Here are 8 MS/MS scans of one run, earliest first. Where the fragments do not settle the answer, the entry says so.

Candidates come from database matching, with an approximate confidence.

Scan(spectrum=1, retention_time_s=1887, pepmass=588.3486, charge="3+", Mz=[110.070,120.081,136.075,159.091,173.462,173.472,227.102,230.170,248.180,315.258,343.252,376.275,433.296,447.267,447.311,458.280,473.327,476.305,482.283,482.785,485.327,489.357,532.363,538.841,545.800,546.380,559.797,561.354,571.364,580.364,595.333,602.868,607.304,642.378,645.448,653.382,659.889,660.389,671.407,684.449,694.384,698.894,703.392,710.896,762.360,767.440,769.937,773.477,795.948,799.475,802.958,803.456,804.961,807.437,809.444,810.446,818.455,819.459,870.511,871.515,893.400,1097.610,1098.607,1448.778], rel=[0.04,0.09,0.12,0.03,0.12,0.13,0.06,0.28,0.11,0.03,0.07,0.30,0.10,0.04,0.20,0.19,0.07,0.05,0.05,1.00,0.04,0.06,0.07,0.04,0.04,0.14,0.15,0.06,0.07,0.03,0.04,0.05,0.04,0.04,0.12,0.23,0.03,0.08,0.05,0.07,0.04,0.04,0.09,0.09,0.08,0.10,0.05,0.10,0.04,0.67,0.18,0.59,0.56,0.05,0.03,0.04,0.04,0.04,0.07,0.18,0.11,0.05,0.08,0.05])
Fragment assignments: 376.275 (y1 +K(+229.16)), 447.311 (y2 +A), 546.380 (y3 +V), 645.448 (y4 +V), 447.267 (y6^2+ +PE(+21.98)), 482.785 (y7^2+ +A), 653.382 (y10^2+ +LLD), 710.896 (y11^2+ +D), 343.252 (b1 +(+229.16)-I), 458.280 (b2 +D), 571.364 (b3 +L), 684.449 (b4 +L), 799.475 (b5 +D), 870.511 (b6 +A), 315.258 (a1), 230.170 (cleaved tag)
Assignment: (+229.16)-IDLLDAPEVVAK(+229.16) plus a sodium ion in place of a proton (+21.982 Da), site not determined - 0.90
Source protein: Tyrosine--tRNA ligase (CTHT_0045260, G0S9B8)
Position in protein: 232-243
Species: Chaetomium thermophilum
Measured neutral mass: 1762.024 Da

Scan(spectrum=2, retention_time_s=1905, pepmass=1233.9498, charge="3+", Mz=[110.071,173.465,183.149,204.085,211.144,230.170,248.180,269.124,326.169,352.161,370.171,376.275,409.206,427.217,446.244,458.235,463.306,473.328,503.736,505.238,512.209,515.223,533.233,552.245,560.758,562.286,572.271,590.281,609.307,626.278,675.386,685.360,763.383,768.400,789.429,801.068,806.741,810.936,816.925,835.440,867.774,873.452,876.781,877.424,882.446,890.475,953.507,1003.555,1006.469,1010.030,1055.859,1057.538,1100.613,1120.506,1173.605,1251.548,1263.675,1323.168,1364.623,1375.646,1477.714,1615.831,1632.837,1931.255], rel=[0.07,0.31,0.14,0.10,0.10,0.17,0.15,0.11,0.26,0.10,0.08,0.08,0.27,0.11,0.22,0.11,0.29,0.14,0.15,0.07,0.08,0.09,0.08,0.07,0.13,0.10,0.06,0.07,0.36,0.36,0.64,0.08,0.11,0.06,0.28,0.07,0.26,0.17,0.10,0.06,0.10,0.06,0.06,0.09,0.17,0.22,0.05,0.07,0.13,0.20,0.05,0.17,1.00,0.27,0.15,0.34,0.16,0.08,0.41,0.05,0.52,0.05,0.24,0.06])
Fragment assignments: 376.275 (y1 +K(+229.16)), 463.306 (y2 +S), 675.386 (y4 +PD), 789.429 (y5 +N), 890.475 (y6 +T), 1003.555 (y7 +L), 1100.613 (y8 +P), 1263.675 (y9 +Y), 768.400 (y12^2+ +GNT), 1632.837 (y13 +P), 816.925 (y13^2+), 446.244 (b2 +(+229.16)-TD), 609.307 (b3 +Y), 763.383 (b5 +PG), 877.424 (b6 +N), 1006.469 (b7 +E), 1120.506 (b8 +N), 1251.548 (b9 +M), 1364.623 (b10 +I), 1477.714 (b11 +I), 873.452 (y6-NH3), 183.149 (int(IP-CO)), 211.144 (int(IP)), 269.124 (int(PGN)), 326.169 (int(PLD)), 370.171 (int(PGNT)), 427.217 (int(PLDT)), 512.209 (int(PGNEN)), 533.233 (int(PGNTY)), 590.281 (int(PLDTY)), 230.170 (cleaved tag)
Assignment: (+229.16)-TDYPGNENMIIPLDTYPGNTYPLTNPDSK(+229.16) isolated at M+1 - 0.99
Molecular formula: C159[13C]8H254N36[15N]2O54S
Theoretical neutral mass: 3697.8227 Da
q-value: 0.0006
Source protein: Uncharacterized protein (CTHT_0009310, G0S0A3)
Position in protein: 284-312
Species: Chaetomium thermophilum
Measured neutral mass: 3698.828 Da (M+1 peak)
Order not fixed by the main ion series: T1-D2, P4-G5, P12-Y16, G18-T20, P26-D27

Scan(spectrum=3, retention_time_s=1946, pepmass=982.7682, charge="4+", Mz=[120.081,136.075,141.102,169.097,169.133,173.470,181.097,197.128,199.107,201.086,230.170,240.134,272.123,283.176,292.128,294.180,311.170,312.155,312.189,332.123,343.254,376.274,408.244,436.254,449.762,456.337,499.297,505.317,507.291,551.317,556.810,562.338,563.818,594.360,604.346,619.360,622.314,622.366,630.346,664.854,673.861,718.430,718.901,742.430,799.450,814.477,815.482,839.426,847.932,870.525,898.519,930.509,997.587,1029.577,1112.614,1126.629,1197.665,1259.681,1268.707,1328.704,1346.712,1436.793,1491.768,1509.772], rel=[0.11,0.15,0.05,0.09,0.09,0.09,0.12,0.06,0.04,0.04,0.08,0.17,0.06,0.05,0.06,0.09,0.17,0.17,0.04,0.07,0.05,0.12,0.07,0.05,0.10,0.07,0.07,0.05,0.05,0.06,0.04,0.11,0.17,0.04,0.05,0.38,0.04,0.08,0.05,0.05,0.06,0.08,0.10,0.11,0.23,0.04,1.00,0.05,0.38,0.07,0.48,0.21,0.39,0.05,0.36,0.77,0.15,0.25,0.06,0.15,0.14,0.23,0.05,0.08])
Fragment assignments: 376.274 (y1 +K(+229.16)), 505.317 (y2 +E), 562.338 (y3 +G), 619.360 (y4 +G), 718.430 (y5 +V), 815.482 (y6 +P), 408.244 (y6^2+), 930.509 (y7 +D), 1029.577 (y8 +V), 1126.629 (y9 +P), 563.818 (y9^2+), 1197.665 (y10 +A), 1268.707 (y11 +A), 1436.793 (y13 +PA), 718.901 (y13^2+), 343.254 (b1 +(+229.16)-L), 456.337 (b2 +I), 742.430 (b5 +GND), 799.450 (b6 +G), 898.519 (b7 +V), 997.587 (b8 +V), 1112.614 (b9 +D), 1259.681 (b10 +F), 1346.712 (b11 +S), 1509.772 (b12 +Y), 1328.704 (b11-H2O), 1491.768 (b12-H2O), 870.525 (a7), 141.102 (int(AP-CO)), 169.097 (int(AP)), 169.133 (int(PV-CO)), 181.097 (int(PT-H2O)), 197.128 (int(PV)), 199.107 (int(PT)), 201.086 (int(AE)), 240.134 (int(AAP)), 272.123 (int(DGV)), 292.128 (int(YQ)), 294.180 (int(PTL-H2O)), 311.170 (int(AAAP)), 312.155 (int(PVD)), 312.189 (int(PTL)), 507.291 (int(PAAAPV)), 551.317 (int(PTLPAA)), 120.081 (imm F), 136.075 (imm Y), 230.170 (cleaved tag)
Assignment: (+229.16)-LIGNDGVVDFSYQGAAEAAAPTLPAAAPVDPVGGEK(+229.16) isolated at M+2 - 0.99
Molecular formula: C170[13C]8H279N41[15N]2O56
Theoretical neutral mass: 3925.0515 Da
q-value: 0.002
Source protein: RuvB-like helicase (CTHT_0006170, G0RYC2)
Position in protein: 449-484
Species: Chaetomium thermophilum
Measured neutral mass: 3927.044 Da (M+2 peak)
Order not fixed by the main ion series: G3-D5, Q13-L23, P24-A25

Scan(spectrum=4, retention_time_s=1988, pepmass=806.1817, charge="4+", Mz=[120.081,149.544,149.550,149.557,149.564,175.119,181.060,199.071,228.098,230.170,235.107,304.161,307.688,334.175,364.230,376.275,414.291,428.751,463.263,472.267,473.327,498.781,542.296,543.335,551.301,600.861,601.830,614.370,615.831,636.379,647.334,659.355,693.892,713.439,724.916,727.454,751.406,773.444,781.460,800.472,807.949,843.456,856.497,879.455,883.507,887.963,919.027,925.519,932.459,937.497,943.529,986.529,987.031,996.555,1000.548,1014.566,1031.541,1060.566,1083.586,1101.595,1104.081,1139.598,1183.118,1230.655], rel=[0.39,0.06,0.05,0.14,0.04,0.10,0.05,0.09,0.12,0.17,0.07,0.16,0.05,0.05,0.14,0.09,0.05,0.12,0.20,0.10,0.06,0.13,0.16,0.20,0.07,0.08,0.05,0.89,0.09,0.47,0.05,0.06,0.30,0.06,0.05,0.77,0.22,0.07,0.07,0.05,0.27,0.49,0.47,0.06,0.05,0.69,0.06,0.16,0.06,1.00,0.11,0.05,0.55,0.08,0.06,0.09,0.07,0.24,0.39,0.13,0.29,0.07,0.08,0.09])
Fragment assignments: 175.119 (y1 +R), 304.161 (y2 +E), 647.334 (y5 +TLE), 843.456 (y7 +PV), 600.861 (y8^2+ +K(+229.16)), 636.379 (y9^2+ +A), 693.892 (y10^2+ +D), 751.406 (y11^2+ +D), 807.949 (y12^2+ +L), 887.963 (y13^2+ +C(+57.02)), 937.497 (y14^2+ +V), 987.031 (y15^2+ +V), 1060.566 (y16^2+ +F), 1104.081 (y17^2+ +S), 1139.598 (y18^2+ +A), 1183.118 (y19^2+ +S), 414.291 (b2 +(+229.16)-AI), 543.335 (b3 +E), 614.370 (b4 +A), 727.454 (b5 +I), 856.497 (b6 +E), 943.529 (b7 +S), 1014.566 (b8 +A), 1101.595 (b9 +S), 879.455 (y13-NH3^2+), 925.519 (b7-H2O), 996.555 (b8-H2O), 1083.586 (b9-H2O), 1230.655 (b10-H2O), 235.107 (int(SF)), 334.175 (int(SFV)), 659.355 (int(DDAK(+229.16))), 120.081 (imm F), 230.170 (cleaved tag)
Assignment: (+229.16)-AIEAIESASFVVC(+57.02)LDDAK(+229.16)PVTLEER isolated at M+1 - 0.99
Molecular formula: C136[13C]8H236N32[15N]2O46S
Theoretical neutral mass: 3219.7103 Da
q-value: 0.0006
Source protein: Carnitine O-acetyltransferase, mitochondrial (CTHT_0034140, G0S646)
Position in protein: 269-293
Species: Chaetomium thermophilum
Measured neutral mass: 3220.698 Da (M+1 peak)
Order not fixed by the main ion series: A1-I2, P19-V20, T21-E23

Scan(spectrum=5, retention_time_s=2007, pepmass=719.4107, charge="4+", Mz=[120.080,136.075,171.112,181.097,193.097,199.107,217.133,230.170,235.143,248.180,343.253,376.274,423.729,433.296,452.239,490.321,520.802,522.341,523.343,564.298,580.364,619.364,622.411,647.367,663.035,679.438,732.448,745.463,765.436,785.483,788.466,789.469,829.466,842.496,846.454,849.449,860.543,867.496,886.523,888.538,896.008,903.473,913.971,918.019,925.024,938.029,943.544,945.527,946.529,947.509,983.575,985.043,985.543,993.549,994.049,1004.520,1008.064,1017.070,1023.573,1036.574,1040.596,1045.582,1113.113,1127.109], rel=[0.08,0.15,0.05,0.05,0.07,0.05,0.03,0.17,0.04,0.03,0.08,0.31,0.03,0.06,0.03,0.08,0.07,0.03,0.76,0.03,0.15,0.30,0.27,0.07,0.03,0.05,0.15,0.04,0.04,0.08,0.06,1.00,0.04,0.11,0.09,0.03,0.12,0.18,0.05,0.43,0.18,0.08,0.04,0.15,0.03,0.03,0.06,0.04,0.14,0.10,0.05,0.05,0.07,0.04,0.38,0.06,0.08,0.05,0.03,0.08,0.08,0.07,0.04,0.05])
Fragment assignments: no assignments
Assignment: unassigned
Measured neutral mass: 2873.614 Da

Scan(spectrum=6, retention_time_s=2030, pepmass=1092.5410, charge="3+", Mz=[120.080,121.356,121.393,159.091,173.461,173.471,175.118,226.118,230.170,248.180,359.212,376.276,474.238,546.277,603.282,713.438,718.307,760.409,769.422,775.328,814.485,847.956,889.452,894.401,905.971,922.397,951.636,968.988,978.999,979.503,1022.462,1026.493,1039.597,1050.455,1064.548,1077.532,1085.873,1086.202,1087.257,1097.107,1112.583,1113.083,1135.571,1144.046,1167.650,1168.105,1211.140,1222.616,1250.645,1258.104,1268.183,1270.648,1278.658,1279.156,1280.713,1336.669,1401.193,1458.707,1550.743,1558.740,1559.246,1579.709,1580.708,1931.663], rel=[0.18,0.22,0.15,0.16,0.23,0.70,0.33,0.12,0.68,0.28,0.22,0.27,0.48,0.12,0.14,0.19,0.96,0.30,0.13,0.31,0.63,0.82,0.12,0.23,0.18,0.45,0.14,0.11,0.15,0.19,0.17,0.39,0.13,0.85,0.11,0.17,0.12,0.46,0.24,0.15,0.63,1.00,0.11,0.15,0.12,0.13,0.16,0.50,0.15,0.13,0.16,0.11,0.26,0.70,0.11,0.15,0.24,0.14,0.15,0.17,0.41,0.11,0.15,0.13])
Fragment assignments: 175.118 (y1 +R), 546.277 (y5), 760.409 (y7 +TL), 889.452 (y8 +E), 1222.616 (y11 +SFV), 847.956 (y13^2+ +K(+229.16)D), 978.999 (y15^2+ +FD), 1112.583 (y18^2+ +PGL), 1278.658 (y21^2+ +GFQ), 359.212 (b1 +(+229.16)-E), 474.238 (b2 +D), 603.282 (b3 +E), 718.307 (b4 +D), 775.328 (b5 +G), 922.397 (b6 +F), 1050.455 (b7 +Q), 1579.709 (b12), 968.988 (b13^2+ +K(+229.16)), 1026.493 (b14^2+ +D), 1168.105 (y19-NH3^2+), 894.401 (a6), 1022.462 (a7), 1085.873 (precursor-H2O^3+), 1086.202 (precursor-NH3^3+), 226.118 (int(QP)), 120.080 (imm F), 159.091 (imm W), 230.170 (cleaved tag), 979.503 (y15^2+ iso1), 1113.083 (y18^2+ iso1), 1279.156 (y21^2+ iso1), 1580.708 (b12 iso1)
Assignment: (+229.16)-EDEDGFQPGLFDK(+229.16)DSFVETLGGWAR isolated at M+2 - 0.99
Molecular formula: C142[13C]8H219N33[15N]2O47
Theoretical neutral mass: 3272.6032 Da
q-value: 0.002
Source protein: Acetyl-CoA carboxylase-like protein (CTHT_0021690, G0S3L5)
Position in protein: 1892-1916
Species: Chaetomium thermophilum
Measured neutral mass: 3274.601 Da (M+2 peak)
Order not fixed by the main ion series: P8-L10, F11-D12, S15-V17, T19-L20, G21-A24

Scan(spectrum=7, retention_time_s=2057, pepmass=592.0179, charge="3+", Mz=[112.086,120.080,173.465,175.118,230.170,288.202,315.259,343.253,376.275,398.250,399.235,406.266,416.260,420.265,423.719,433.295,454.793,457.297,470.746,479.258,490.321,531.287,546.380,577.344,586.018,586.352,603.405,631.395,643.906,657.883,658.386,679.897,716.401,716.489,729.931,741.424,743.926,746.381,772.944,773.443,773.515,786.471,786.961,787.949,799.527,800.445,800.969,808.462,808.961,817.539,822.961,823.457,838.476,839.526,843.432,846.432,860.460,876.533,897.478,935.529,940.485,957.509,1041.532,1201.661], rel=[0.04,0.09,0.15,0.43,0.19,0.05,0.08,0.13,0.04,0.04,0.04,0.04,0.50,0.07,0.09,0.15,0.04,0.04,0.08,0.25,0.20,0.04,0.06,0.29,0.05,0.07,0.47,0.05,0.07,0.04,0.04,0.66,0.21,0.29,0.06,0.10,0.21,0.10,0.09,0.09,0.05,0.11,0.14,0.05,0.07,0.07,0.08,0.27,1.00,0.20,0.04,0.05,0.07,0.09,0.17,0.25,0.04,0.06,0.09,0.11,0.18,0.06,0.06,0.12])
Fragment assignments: no assignments
Assignment: no reliable match
Measured neutral mass: 1773.032 Da

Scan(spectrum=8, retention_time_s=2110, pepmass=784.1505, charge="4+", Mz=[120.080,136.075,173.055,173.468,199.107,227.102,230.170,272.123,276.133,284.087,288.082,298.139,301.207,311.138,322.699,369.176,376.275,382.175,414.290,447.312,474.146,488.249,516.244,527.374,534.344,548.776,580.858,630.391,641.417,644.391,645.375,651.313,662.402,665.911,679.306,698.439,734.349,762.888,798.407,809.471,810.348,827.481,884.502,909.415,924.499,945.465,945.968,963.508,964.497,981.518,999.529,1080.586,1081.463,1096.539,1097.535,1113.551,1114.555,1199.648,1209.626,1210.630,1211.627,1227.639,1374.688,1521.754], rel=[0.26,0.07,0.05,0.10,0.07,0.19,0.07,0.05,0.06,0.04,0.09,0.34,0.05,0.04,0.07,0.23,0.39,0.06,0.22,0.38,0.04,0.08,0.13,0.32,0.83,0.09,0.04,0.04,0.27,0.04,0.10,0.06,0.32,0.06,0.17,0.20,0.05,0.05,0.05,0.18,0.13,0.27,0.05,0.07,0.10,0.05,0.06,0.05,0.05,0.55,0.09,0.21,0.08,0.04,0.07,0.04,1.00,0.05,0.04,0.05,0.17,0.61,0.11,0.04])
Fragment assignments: 376.275 (y1 +K(+229.16)), 447.312 (y2 +A), 534.344 (y3 +S), 662.402 (y4 +Q), 809.471 (y5 +F), 924.499 (y6 +D), 981.518 (y7 +G), 1080.586 (y8 +V), 1211.627 (y9 +M), 1374.688 (y10 +Y), 1521.754 (y11 +F), 301.207 (b1 +(+229.16)-A), 414.290 (b2 +I), 527.374 (b3 +L), 641.417 (b4 +N), 698.439 (b5 +G), 827.481 (b6 +E), 884.502 (b7 +G), 999.529 (b8 +D), 1114.555 (b9 +D), 1227.639 (b10 +L), 644.391 (y4-H2O), 645.375 (y4-NH3), 322.699 (y4-H2O^2+), 963.508 (y7-H2O), 964.497 (y7-NH3), 1096.539 (b9-H2O), 1097.535 (b9-NH3), 1209.626 (b10-H2O), 1199.648 (a10), 173.055 (int(GD)), 272.123 (int(EAA)), 276.133 (int(FQ)), 288.082 (int(GDD)), 311.138 (int(FY)), 382.175 (int(AFY)), 120.080 (imm F), 136.075 (imm Y), 230.170 (cleaved tag), 1210.630 (b10-H2O iso1)
Assignment: (+229.16)-AILNGEGDDLP(+15.99)EAAFYMVGDFQSAK(+229.16) isolated at M+1 - 0.45; else (+229.16)-AILNGEGDDLPEAAFYM(+15.99)VGDFQSAK(+229.16) isolated at M+1 - 0.40; else something else - 0.15
Source protein: ATP synthase subunit beta (CTHT_0006240, G0RYC9)
Position in protein: 485-509
Species: Chaetomium thermophilum
Measured neutral mass: 3132.573 Da (M+1 peak)

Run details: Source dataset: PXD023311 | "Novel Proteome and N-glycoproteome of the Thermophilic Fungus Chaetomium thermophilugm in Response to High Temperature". In terms of species, the sample is from Thermochaetoides thermophila. Recorded for this sample: strain: CGMCC 3.17990; material: mycelium; medium: CCM medium; time: 3 days growth; temperature: 30, 50 and 55 °C mixed in one TMT set; fraction: 16. The protein sample was treated with trypsin for digestion. Measured on Q Exactive Plus (HCD).